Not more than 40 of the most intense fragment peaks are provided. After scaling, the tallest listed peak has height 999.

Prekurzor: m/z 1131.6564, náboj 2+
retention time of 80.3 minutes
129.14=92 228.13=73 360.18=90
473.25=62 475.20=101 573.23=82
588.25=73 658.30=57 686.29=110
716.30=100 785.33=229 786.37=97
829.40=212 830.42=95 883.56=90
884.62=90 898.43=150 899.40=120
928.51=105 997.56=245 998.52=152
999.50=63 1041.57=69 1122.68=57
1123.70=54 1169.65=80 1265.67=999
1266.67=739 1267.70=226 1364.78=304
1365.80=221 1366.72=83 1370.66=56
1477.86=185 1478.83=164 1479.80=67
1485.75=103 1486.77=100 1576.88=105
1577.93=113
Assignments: 883.56 [y8]; 1265.67 [y12]; 1364.78 [y13]; 1477.86 [y14]; 1576.88 [y15]; 573.23 [b5]; 686.29 [b6]; 785.33 [b7]; 898.43 [b8]; 997.56 [b9]; 658.30 [a6]; 1122.68 [p-H2O^2]; 786.37 [b7 isotope]; 998.52 [b9 isotope]; 1266.67 [y12 isotope]; 1365.80 [y13 isotope]; 1478.83 [y14 isotope]; 1577.93 [y15 isotope]
Candidate: LKESDIVIVPGVEGPIVTQIR
Match confidence: probable
Elemental formula: C102H176N26O31
Calculated mass: 2261.2995 Da
Precursor error: -0.5 ppm
Matched intensity: 66%
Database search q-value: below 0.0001
Order not fixed by the main ion series: L1-D5, P10-E13, G14-R21

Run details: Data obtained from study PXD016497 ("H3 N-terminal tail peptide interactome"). The analysed material came from Xenopus laevis. The digesting enzyme was trypsin. Instrument: Orbitrap Fusion, HCD. Fragment m/z values are accurate only to about 0.5.